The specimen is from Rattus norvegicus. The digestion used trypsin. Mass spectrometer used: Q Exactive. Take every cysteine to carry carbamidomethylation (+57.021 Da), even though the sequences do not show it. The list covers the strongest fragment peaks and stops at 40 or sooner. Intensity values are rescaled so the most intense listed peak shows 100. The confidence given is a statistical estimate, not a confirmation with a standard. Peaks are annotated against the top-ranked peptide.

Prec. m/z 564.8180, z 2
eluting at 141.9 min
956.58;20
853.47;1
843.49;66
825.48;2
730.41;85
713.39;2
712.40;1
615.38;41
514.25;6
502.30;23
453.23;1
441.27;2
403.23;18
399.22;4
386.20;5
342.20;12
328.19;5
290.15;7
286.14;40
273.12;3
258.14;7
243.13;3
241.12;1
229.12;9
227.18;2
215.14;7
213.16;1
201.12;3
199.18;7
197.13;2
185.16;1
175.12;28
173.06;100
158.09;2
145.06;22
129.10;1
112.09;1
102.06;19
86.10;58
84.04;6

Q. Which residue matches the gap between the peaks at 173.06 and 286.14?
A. Observed difference: 113.08. Matching residue: leucine or isoleucine (L/I). Residue mass: 113.08.

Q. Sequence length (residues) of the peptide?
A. Length: 9 residues.

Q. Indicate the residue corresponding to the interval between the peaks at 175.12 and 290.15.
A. The gap equals 115.03 and corresponds to aspartate (D), which has a residue mass of 115.03.

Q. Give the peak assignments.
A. y1 at 175.12; y2 at 290.15; y3 at 403.23; y4 at 502.30; y5 at 615.38; y6 at 730.41; y7 at 843.49; y8 at 956.58; b1 at 173.06; b2 at 286.14; b3 at 399.22; b4 at 514.25; y1-NH3 at 158.09; y2-NH3 at 273.12; y3-NH3 at 386.20; y6-H2O at 712.40; y6-NH3 at 713.39; y7-H2O at 825.48; a1 at 145.06; a2 at 258.14; internal LV-CO at 185.16; internal II-CO at 199.18; internal ID-CO at 201.12; internal LV at 213.16; internal II at 227.18; internal ID at 229.12; internal DLV at 328.19; internal IID at 342.20; internal IDLV at 441.27; imm E-H2O at 84.04; imm L/I at 86.10; imm E at 102.06; imm R-NH3 at 112.09

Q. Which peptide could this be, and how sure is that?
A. [Carbamyl]-EIIDLVLDR (prob. 90%)

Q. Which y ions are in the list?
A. y1, y2, y3, y4, y5, y6, y7 and y8.

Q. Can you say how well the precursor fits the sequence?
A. +2.5 ppm, based on a calculated m/z of 564.8166.

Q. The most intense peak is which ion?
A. It is b1 at m/z 173.06: the first residue (E), charge 1+.

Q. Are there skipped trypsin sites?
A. None were missed.